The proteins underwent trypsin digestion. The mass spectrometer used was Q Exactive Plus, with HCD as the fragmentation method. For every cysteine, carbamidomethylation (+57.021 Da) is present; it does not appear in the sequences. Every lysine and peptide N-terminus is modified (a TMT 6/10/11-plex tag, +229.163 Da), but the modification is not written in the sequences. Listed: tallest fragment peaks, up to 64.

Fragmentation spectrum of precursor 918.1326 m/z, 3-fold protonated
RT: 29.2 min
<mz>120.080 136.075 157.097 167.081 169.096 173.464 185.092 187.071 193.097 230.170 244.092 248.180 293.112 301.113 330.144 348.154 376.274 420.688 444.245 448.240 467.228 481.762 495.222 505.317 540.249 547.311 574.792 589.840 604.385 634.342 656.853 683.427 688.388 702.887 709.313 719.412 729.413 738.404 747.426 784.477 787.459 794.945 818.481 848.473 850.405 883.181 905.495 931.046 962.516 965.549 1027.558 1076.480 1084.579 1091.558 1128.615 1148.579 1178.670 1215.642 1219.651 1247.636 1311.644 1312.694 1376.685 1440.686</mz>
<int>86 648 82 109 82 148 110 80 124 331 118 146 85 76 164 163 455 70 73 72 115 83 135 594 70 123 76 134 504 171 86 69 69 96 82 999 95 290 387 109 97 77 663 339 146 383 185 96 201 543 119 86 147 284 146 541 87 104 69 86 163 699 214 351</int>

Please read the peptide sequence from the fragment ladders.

For the precursor at m/z 918.1326 in charge state 3+, the neutral mass is 2751.376 Da.

y series, read from the C-terminus, starting from water plus a proton (19.018):
y1 376.274: +357.256 = K(+229.16)
y2 505.317: +129.043 = E
y3 604.385: +99.068 = V
y4 719.412: +115.027 = D
y5 818.481: +99.069 = V
y6 965.549: +147.068 = F
y7 1128.615: +163.066 = Y
y8 1215.642: +87.027 = S
y9 1312.694: +97.052 = P
From the last y ion to the whole peptide (MH+): 1439.69 = a gap (residues unknown)

b series (read from the N-terminus; start 1.007, a proton):
b2 448.240: +447.233 = a gap consistent with A + M(+15.99), or M + S, after taking off the terminal +229.16
b3 547.311: +99.071 = V
b4 634.342: +87.031 = S
b5 747.426: +113.084 = L/I
b6 848.473: +101.047 = T
b7 905.495: +57.022 = G
b8 962.516: +57.021 = G
b9 1091.558: +129.042 = E
b10 1148.579: +57.021 = G
b11 1311.644: +163.065 = Y
b12 1440.686: +129.042 = E

Reading, N- to C-terminus: (447.233 Da)VSLTGGEGYEPSYFVDVEK (unresolved stretches are given as masses). Mass does not tell L from I, so L stands for either.

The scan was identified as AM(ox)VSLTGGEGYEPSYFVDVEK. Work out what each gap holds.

The gap of 447.233 is (tmt)-AM(ox), calculated 447.235.
Peptide mass: 2751.372 Da (calculated).

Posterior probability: 0.99
Peaks accounted for: 719.412 y4+, 1312.694 y9+, 818.481 y5+, 136.075 Y immonium, 505.317 y2+, 965.549 y6+, 1148.579 b10+, 604.385 y3+, 376.274 y1+, 747.426 b5+, 1440.686 b12+, 848.473 b6+, 230.170 intact tag, 1091.558 b9+, 1376.685 parent++, 962.516 b8+, 905.495 b7+, 634.342 b4+, 330.144 PSY-H2O internal, 348.154 PSY internal, 1311.644 b11+, 1084.579 b10-CH4SO+, 1128.615 y7+, 495.222 PSYF internal, 547.311 b3+, 1027.558 b9-CH4SO+, 244.092 GGE internal, 185.092 PS internal, 784.477 b6-CH4SO+, 167.081 PS-H2O internal, 1215.642 y8+, 729.413 b5-H2O+, 656.853 y9++, 120.080 F immonium, 293.112 YE internal, 709.313 PSYFVD internal, 157.097 PS-CO internal, 187.071 GE internal, 301.113 GGEG internal, 448.240 b2+, 683.427 b5-CH4SO+